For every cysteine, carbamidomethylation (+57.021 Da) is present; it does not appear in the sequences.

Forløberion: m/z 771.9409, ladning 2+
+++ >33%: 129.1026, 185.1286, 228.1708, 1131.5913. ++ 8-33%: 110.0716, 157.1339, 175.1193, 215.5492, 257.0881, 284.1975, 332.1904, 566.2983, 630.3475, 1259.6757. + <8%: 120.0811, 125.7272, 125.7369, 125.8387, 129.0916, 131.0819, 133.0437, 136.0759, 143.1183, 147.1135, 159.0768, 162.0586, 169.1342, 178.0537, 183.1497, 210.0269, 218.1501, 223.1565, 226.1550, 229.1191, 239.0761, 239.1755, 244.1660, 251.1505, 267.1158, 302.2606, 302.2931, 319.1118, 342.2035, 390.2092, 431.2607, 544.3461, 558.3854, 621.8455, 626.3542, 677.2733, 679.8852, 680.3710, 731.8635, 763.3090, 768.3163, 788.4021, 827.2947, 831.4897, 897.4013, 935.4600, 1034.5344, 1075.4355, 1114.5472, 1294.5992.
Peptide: AIVKPVFNNGISQR
Estimated confidence: 99%
Close rivals: none
Modifications: none | Formula: C69H115N21O19 | Theoretical neutral mass: 1541.8678 Da | From protein: Chromatin target of PRMT1 protein C-terminal domain-containing protein (Esi_0159_0036, D7FLE1)
Peak assignments: 120.0811 (immonium F); 157.1339 (a2); 175.1193 (y1); 185.1286 (b2); 226.1550 (internal KP); 228.1708 (internal VK); 284.1975 (b3); 390.2092 (y3); 566.2983 (y10²⁺); 630.3475 (y11²⁺); 679.8852 (y12²⁺); 788.4021 (y7); 935.4600 (y8); 1034.5344 (y9); 1131.5913 (y10); 1259.6757 (y11)

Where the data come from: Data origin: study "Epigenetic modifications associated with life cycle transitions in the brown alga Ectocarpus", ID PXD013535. Species: Ectocarpus siliculosus. Sample details: strain: Ec32; material: histones from isolated nuclei; extract: acid-extracted histones, SDS-PAGE gel band, protease digest. The sample was digested using trypsin. Fragmentation by HCD; spectra measured on Q Exactive HF-X.